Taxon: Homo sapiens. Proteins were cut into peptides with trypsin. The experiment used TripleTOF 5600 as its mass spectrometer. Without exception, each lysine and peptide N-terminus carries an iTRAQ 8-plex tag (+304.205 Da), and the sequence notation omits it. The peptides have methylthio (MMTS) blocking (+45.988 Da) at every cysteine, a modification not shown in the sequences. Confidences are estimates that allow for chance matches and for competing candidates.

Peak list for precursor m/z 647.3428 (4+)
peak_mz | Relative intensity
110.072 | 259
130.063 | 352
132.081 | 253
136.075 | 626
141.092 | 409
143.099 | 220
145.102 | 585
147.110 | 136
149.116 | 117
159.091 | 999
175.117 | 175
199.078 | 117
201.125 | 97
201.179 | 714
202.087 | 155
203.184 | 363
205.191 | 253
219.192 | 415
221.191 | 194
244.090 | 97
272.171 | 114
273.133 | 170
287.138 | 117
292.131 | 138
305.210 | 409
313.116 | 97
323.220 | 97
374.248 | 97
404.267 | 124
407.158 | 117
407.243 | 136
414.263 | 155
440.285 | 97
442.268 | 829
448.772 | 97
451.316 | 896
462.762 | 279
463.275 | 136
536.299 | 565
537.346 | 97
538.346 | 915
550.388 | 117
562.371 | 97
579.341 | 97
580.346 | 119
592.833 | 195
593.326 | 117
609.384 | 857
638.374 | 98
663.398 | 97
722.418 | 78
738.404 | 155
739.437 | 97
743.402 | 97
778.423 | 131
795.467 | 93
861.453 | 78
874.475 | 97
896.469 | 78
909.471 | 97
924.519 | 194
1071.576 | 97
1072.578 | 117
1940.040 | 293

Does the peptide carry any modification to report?
No.

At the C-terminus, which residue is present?
The residue is lysine (K).

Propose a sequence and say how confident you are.
HPVTGQFLYQDSNWASK
Confidence: confident, 99%

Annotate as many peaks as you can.
W immonium at 159.09; y2 at 538.35; y1 at 451.32; y3 at 609.38; b1 at 442.27; Y immonium at 136.08; b7++ at 536.30; tag ion at 305.21; b6++ at 462.76; H immonium at 110.07; b8++ at 592.83; b6 at 924.52; b10++ at 738.40; int(YQ) at 292.13; int(YQD) at 407.16; b7 isotope at 1072.58; int(VT) at 201.13; int(QD) at 244.09; b4 at 739.44; b7 at 1071.58; y4 at 795.47; b13++ at 896.47

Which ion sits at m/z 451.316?
The peak at m/z 451.316 belongs to y1, i.e. the last residue (K), charge 1+.

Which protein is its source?
Transferrin receptor protein 1 (TFRC, P02786), residues 515 to 531.

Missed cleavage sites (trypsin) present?
No, none.

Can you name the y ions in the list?
y1, y2, y3 and y4.